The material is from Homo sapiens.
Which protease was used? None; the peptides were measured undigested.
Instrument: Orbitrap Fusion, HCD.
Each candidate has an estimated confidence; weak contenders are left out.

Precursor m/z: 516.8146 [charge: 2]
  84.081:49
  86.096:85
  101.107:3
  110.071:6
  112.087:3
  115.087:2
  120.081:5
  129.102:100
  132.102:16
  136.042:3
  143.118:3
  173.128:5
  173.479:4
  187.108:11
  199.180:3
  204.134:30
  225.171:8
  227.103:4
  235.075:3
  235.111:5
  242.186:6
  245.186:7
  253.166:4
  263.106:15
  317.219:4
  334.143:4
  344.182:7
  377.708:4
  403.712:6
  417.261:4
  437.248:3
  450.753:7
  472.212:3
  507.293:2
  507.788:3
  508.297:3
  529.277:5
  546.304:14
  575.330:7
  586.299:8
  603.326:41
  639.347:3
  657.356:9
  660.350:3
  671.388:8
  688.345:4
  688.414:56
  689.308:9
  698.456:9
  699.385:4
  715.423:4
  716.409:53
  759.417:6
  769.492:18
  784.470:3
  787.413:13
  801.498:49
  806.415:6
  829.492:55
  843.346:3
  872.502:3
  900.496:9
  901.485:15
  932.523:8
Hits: {"RLFEGIIKG": 0.99}
PTMs: none
Chemical formula: C48H81N13O12
Precursor mass error: +1.8 ppm
Share of listed intensity explained: 58%
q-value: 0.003
Protein's organism: Homo sapiens
Stretches of unproven order: R1-F3, K8-G9
What each peak is:
* 84.081 = K-NH3 immonium
* 86.096 = L/I immonium
* 101.107 = K immonium
* 112.087 = R-NH3 immonium
* 120.081 = F immonium
* 187.108 = y2-NH3
* 204.134 = y2
* 253.166 = b2-NH3
* 317.219 = y3
* 334.143 = internal FEG
* 417.261 = b3
* 508.297 = precursor-NH3^2
* 529.277 = b4-NH3
* 546.304 = b4
* 575.330 = a5
* 586.299 = b5-NH3
* 603.326 = b5
* 688.414 = a6
* 699.385 = b6-NH3
* 716.409 = b6
* 801.498 = a7
* 829.492 = b7